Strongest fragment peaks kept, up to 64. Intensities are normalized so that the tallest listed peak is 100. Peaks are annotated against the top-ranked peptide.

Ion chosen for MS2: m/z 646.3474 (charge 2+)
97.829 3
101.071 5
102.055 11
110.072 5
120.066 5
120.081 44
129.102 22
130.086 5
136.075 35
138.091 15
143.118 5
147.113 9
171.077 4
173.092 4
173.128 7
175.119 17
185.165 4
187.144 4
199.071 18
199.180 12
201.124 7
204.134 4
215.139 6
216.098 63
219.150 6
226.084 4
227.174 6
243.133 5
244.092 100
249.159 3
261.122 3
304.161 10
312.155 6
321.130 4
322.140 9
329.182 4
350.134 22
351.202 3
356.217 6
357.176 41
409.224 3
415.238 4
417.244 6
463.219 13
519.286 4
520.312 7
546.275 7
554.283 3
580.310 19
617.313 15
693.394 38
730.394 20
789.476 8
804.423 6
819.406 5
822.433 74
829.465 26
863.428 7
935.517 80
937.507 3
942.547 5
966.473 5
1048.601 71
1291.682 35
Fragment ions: 102.055: Imm-E | 136.075: Imm-Y | 175.119: y1 | 199.180: internal LL-CO | 215.139: internal EL-CO | 216.098: a2 | 226.084: b2-H2O | 227.174: internal LL | 243.133: internal EL | 244.092: b2 | 304.161: y2 | 329.182: a3 | 356.217: internal ELL | 357.176: b3 | 417.244: y3 | 580.310: y4 | 693.394: y5 | 804.423: y6-H2O | 822.433: y6 | 935.517: y7 | 1048.601: y8 | 1291.682: prec
Interpretation: [+57.0215]-GELLELYIER
Match confidence: 40%
Competing matches: GE[+57.0215]LLELYIER (confidence 30%)
The doubt is over which residue is modified.

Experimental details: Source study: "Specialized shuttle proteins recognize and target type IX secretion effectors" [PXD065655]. Sample from Flavobacterium johnsoniae. The sample: strain: CJ1827 (streptomycin-resistant derivative of ATCC 17061); material: cell lysate; medium: Casitone Yeast Extract (CYE); extract: anti-GFP co-immunoprecipitation after DSSO cross-linking. The digestion used trypsin. The instrument in this experiment was Q Exactive Plus. Processing: isotope clusters collapsed and converted to charge 1; other peaks left as measured.